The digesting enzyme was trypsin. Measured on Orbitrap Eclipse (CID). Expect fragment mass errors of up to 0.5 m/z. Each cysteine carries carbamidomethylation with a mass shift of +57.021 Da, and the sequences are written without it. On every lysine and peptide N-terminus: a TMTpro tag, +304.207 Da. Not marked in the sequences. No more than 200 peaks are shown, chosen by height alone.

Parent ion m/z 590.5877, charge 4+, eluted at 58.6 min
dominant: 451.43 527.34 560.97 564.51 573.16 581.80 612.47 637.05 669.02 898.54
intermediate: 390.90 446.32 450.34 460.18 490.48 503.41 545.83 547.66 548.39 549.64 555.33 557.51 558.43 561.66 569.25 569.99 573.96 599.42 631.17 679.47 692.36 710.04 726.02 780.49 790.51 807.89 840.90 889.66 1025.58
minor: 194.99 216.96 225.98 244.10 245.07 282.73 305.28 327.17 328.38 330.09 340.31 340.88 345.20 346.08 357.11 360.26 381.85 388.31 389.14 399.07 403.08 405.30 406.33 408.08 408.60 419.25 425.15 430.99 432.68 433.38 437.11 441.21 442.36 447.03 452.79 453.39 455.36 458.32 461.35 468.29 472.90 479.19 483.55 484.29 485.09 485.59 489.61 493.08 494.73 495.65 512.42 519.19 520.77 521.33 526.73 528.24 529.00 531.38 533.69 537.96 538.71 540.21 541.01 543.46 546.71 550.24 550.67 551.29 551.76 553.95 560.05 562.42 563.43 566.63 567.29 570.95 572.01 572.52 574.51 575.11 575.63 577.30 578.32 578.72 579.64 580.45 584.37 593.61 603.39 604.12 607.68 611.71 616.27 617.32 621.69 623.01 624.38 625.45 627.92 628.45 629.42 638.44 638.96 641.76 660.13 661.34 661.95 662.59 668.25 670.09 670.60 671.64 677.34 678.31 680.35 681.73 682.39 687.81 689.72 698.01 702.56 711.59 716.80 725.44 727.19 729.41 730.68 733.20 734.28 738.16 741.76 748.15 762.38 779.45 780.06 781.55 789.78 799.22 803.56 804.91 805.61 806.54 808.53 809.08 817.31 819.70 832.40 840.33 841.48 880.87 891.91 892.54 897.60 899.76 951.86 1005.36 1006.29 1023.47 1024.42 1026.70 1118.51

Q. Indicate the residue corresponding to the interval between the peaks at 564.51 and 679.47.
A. The residue matching the gap of 114.96 is aspartate (D), residue mass 115.03.

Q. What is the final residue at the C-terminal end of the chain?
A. Lysine (K)

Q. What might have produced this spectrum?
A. NQKDEINETDLK (0.99)

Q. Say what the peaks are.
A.
- 451.43: y1
- 564.51: y2
- 679.47: y3
- 780.49: y4
- 512.42: y6²⁺
- 569.25: y7²⁺
- 419.25: b1
- 490.48: b3²⁺
- 612.47: b5²⁺
- 669.02: b6²⁺
- 726.02: b7²⁺
- 790.51: b8²⁺
- 898.54: b10²⁺
- 503.41: y6-H2O²⁺
- 680.35: y3 isotope
- 781.55: y4 isotope

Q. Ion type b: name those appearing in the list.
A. b1, b3, b5, b6, b7, b8 and b10.

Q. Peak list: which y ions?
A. y1, y2, y3, y4, y6 and y7.

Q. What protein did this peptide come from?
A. Amino acid transporter heavy chain SLC3A2 (Slc3a2, P10852), residues 160 to 171.

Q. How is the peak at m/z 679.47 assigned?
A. m/z 679.47 is identified as y3, representing the last 3 residues (DLK), charge 1+.